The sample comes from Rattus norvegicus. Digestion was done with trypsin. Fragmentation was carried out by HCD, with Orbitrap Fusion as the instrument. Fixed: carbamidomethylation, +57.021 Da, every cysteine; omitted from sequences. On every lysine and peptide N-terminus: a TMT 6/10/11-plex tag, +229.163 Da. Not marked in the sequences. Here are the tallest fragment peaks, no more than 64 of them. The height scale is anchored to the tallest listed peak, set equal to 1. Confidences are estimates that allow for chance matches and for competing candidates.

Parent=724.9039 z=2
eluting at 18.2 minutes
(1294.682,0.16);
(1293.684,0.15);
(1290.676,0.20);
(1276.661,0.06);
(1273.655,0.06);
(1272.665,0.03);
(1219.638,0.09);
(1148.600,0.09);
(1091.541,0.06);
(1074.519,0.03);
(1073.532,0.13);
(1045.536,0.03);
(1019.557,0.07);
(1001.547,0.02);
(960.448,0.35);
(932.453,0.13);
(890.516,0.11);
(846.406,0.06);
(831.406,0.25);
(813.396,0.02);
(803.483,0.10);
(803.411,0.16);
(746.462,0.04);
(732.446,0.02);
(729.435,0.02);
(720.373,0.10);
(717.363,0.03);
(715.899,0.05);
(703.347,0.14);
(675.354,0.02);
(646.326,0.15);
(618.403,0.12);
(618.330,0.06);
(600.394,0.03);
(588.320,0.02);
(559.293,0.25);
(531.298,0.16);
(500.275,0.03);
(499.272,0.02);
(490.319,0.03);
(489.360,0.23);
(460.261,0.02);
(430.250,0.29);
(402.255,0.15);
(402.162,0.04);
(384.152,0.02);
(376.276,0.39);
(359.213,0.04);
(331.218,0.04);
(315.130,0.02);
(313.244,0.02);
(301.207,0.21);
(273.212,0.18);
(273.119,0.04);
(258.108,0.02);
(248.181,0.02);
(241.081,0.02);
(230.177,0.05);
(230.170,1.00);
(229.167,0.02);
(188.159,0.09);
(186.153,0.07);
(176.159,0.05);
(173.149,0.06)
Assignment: AEESGQELK, probability 0.99
PTMs: only the fixed ones
Chemical formula: C56[13C]8H107N13[15N]2O22
Theoretical neutral mass: 1447.7924 Da
Precursor error: +0.6 ppm
Matched intensity: 75%
From protein: Nuclear mitotic apparatus protein 1 (Numa1, F1LW91)
Taxon: Rattus norvegicus
Measured neutral mass: 1447.793 Da
Residues whose order the peaks leave open: none
Peaks accounted for:
y1 +K 376.276
y2 +L 489.360
y3 +E 618.403
y4 +Q 746.462
y5 +G 803.483
y6 +S 890.516
y7 +E 1019.557
y8 +E 1148.600
b1 +A 301.207
b2 +E 430.250
b3 +E 559.293
b4 +S 646.326
b5 +G 703.347
b6 +Q 831.406
b7 +E 960.448
b8 +L 1073.532
y3-H2O 600.394
y4-NH3 729.435
y7-H2O 1001.547
b6-H2O 813.396
a1 273.212
a2 402.255
a3 531.298
a4 618.330
a5 675.354
a6 803.411
a7 932.453
a8 1045.536
p-H2O 2+ 715.899
int. QE 258.108
int. SGQ 273.119
int. GQE 315.130
int. ESGQ 402.162
tag ion 230.170